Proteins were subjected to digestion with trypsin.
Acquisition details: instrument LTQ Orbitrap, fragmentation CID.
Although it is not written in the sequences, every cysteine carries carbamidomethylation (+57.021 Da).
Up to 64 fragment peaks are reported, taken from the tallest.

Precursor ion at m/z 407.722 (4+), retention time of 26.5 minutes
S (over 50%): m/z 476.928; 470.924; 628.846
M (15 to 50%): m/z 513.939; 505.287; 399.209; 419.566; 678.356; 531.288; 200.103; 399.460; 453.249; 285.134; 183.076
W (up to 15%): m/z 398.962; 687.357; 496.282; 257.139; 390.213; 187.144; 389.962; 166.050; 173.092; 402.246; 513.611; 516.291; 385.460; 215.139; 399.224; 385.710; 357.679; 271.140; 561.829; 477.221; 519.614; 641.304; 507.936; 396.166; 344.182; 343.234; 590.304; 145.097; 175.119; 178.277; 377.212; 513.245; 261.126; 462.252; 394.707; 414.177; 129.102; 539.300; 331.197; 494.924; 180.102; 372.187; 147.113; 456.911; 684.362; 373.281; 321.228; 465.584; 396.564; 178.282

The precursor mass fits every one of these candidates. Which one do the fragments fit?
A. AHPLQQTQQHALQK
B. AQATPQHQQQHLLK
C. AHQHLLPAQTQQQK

Pick B, AQATPQHQQQHLLK.

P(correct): 0.99
Assigned peaks:
129.102,y1-H2O
147.113,y1
183.076,b2-NH3
187.144,y3 2+
200.103,b2
271.140,b3
372.187,b4
373.281,y3
389.962,y13 4+
390.213,y13 4+ iso1
419.566,y10 3+
453.249,y11 3+
476.928,y12 3+
516.291,y8 2+
519.614,y13 3+
628.846,y10 2+